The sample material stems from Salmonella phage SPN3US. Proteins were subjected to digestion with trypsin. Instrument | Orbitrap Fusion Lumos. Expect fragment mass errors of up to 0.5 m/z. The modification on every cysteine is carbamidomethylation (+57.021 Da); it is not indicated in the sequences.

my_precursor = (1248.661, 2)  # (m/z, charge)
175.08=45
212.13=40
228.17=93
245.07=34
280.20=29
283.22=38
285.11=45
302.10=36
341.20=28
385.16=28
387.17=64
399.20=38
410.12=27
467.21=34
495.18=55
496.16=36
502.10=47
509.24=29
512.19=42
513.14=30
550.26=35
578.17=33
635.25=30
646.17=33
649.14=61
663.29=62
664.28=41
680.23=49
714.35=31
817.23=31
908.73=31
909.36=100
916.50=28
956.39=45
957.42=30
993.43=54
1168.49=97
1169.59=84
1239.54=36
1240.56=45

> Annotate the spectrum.
175.08 = y1, 387.17 = y3, 502.10 = y4, 714.35 = y6, 956.39 = y8, 1168.49 = y10, 909.36 = y16^2, 993.43 = y18^2, 341.20 = b3, 512.19 = b5, 680.23 = b7, 957.42 = y8 M+1, 1169.59 = y10 M+1

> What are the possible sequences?
1) LNIGNPAPFGFEAPDEILVDVIR, secure, 99%

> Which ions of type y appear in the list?
y1, y3, y4, y6, y8, y10, y16 and y18.

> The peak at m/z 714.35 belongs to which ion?
Ion y6 is the peak at m/z 714.35: the last 6 residues (LVDVIR), charge 1+.

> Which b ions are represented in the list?
b3, b5 and b7.